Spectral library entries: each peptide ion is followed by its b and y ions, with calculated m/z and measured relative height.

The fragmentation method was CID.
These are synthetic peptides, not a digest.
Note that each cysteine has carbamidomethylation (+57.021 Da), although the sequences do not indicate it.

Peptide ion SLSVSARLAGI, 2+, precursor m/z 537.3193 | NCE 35
189.123 24 = y2
201.123 18 = b2
260.160 7 = y3
265.176 2 = y5 2+
288.155 9 = b3
300.695 2 = y6 2+
344.211 2 = y7 2+
351.201 9 = b7 2+
373.245 10 = y4
387.224 7 = b4
393.745 3 = y8 2+
407.743 6 = b8 2+
437.261 27 = y9 2+
443.261 30 = b9 2+
471.772 78 = b10 2+
474.256 13 = b5
493.803 23 = y10 2+
529.346 14 = y5
600.383 29 = y6
687.415 68 = y7
701.394 17 = b7
786.483 22 = y8
814.478 22 = b8
873.515 61 = y9
885.515 100 = b9
942.537 19 = b10

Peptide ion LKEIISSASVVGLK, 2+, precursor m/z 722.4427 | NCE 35
242.186 12 = b2
317.218 7 = y3
371.229 21 = b3
416.287 6 = y4
465.269 1 = b9 2+
484.313 25 = b4
515.355 3 = y5
537.332 1 = y11 2+
592.848 1 = b12 2+
597.397 33 = b5
602.387 16 = y6
649.390 2 = b13 2+
665.901 26 = y13 2+
673.424 19 = y7
684.429 14 = b6
760.456 29 = y8
771.461 6 = b7
842.498 9 = b8
847.488 100 = y9
929.530 3 = b9
960.572 75 = y10
1028.599 4 = b10
1073.656 36 = y11
1127.667 10 = b11
1184.688 5 = b12
1202.699 59 = y12
1297.773 5 = b13

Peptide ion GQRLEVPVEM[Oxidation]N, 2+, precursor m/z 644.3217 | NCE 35
280.096 3 = y2
342.188 1 = b3
390.722 3 = b7 2+
409.139 4 = y3
578.295 14 = b10 2+
584.315 9 = b5
605.260 92 = y5
683.383 100 = b6
704.328 8 = y6
879.505 9 = b8
1008.547 5 = b9

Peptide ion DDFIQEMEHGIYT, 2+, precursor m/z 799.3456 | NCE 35
283.129 22 = y2
378.130 4 = b3
491.214 4 = b4
590.293 2 = y5
601.743 3 = b10 2+
619.272 2 = b5
658.285 14 = b11 2+
684.319 2 = y11 2+
719.336 2 = y6
739.816 68 = b12 2+
741.832 2 = y12 2+
748.315 3 = b6
850.376 3 = y7
879.355 2 = b7
979.419 3 = y8
1008.398 2 = b8
1107.478 5 = y9
1145.457 2 = b9
1202.478 5 = b10
1220.562 1 = y10
1315.562 100 = b11

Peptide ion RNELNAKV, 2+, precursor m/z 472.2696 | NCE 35
246.181 10 = y2
257.143 2 = b4 2+
271.151 2 = b2
314.164 3 = b5 2+
317.218 4 = y3
337.198 1 = y6 2+
349.683 2 = b6 2+
400.194 18 = b3
413.730 40 = b7 2+
431.261 3 = y4
513.278 14 = b4
544.345 5 = y5
627.321 29 = b5
698.358 100 = b6
826.453 12 = b7

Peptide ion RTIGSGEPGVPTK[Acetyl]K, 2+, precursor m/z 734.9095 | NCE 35
317.218 8 = y2
351.182 7 = b7 2+
371.240 1 = b3
418.266 2 = y3
428.262 6 = b4
477.766 6 = y9 2+
515.319 60 = y4
526.280 1 = b11 2+
572.315 3 = b6
606.335 1 = y12 2+
614.387 3 = y5
661.857 5 = b13 2+
671.409 4 = y6
701.358 41 = b7
768.461 29 = y7
855.432 4 = b9
954.500 100 = b10
1098.579 2 = y11
1152.601 6 = b12
1322.706 8 = b13

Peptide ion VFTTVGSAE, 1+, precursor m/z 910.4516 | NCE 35
348.192 5 = b3
363.151 5 = y4
449.239 7 = b4
462.219 37 = y5
548.308 56 = b5
563.267 34 = y6
605.329 10 = b6
664.315 51 = y7
692.361 27 = b7
763.398 100 = b8
811.383 2 = y8

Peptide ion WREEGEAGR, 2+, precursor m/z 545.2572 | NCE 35
175.119 41 = y1
232.140 3 = y2
245.124 2 = y5 2+
301.140 4 = b4 2+
303.178 81 = y3
309.646 13 = y6 2+
329.651 5 = b5 2+
343.188 19 = b2
374.167 2 = y7 2+
394.172 3 = b6 2+
429.691 7 = b7 2+
432.220 67 = y4
452.218 8 = y8 2+
458.201 6 = b8 2+
472.230 15 = b3
489.242 73 = y5
601.273 41 = b4
618.284 22 = y6
658.294 35 = b5
747.327 63 = y7
787.337 100 = b6
858.374 18 = b7
915.396 42 = b8

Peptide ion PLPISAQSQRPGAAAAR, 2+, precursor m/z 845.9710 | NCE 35
308.197 2 = b3
317.193 3 = y3
388.230 5 = y4
421.281 4 = b4
459.267 3 = y5
492.770 2 = y10 2+
508.313 2 = b5
516.289 2 = y6
539.804 1 = b10 2+
556.800 3 = y11 2+
579.350 4 = b6
592.318 7 = y12 2+
613.342 97 = y7
635.834 9 = y13 2+
652.359 2 = b13 2+
687.878 1 = b14 2+
692.376 2 = y14 2+
707.409 7 = b7
723.397 16 = b15 2+
740.903 100 = y15 2+
758.915 4 = b16 2+
769.443 5 = y8
794.441 5 = b8
797.445 10 = y16 2+
897.501 3 = y9
922.499 4 = b9
984.533 4 = y10
1078.600 57 = b10
1112.592 3 = y11
1183.629 3 = y12
1232.675 2 = b12
1270.661 3 = y13
1303.712 2 = b13
1374.749 3 = b14
1445.786 5 = b15
1480.798 3 = y15
1516.823 35 = b16

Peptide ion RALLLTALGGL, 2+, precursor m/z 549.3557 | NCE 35
189.123 11 = y2
228.146 5 = b2
246.145 30 = y3
284.202 1 = b5 2+
334.726 1 = b6 2+
341.230 6 = b3
359.229 27 = y4
370.245 8 = b7 2+
426.787 47 = b8 2+
430.266 23 = y5
454.314 20 = b4
455.298 37 = b9 2+
483.808 85 = b10 2+
531.314 88 = y6
567.398 53 = b5
644.398 13 = y7
668.445 30 = b6
739.482 60 = b7
757.482 5 = y8
852.567 100 = b8
870.566 2 = y9
909.588 58 = b9
966.609 35 = b10